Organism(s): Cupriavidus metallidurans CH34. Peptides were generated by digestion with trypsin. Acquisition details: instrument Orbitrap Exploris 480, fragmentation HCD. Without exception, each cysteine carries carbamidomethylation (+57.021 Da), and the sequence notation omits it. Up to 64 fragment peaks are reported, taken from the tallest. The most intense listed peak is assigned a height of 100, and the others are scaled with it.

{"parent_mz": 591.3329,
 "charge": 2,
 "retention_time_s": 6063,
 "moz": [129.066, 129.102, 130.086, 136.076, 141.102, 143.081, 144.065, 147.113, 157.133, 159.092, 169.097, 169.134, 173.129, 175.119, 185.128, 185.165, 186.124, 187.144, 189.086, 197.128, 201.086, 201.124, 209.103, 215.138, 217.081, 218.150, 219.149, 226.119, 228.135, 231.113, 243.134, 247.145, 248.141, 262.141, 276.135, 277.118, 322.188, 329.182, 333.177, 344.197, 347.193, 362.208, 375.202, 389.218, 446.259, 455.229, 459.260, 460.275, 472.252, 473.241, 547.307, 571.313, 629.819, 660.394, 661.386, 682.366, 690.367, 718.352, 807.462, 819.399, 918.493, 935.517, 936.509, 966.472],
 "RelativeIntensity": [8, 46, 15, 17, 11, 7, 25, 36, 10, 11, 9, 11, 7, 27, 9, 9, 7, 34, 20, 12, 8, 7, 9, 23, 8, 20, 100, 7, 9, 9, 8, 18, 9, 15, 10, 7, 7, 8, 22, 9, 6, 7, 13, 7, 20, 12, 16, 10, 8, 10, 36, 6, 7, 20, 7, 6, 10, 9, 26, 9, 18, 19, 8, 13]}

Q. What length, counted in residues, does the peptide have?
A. 10 residues.

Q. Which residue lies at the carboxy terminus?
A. Lysine (K).

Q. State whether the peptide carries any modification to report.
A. No modifications to list.

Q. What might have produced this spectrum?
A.
* FVQFITLADK - 0.99

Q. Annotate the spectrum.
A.
mz,ion
129.102,y1-H2O
130.086,y1-NH3
147.113,y1
157.133,internal LA-CO
185.128,internal LA
187.144,internal IT-CO
197.128,internal IT-H2O
215.138,internal IT
219.149,a2
228.135,internal VQ
247.145,b2
248.141,internal QF-CO
262.141,y2
276.135,internal QF
322.188,y6-NH3^2
333.177,y3
344.197,internal FIT-H2O
362.208,internal FIT
375.202,b3
389.218,internal QFI
446.259,y4
459.260,y8-H2O^2
547.307,y5
660.394,y6
807.462,y7
918.493,y8-NH3
935.517,y8

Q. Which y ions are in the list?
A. y1, y2, y3, y4, y5, y6, y7 and y8.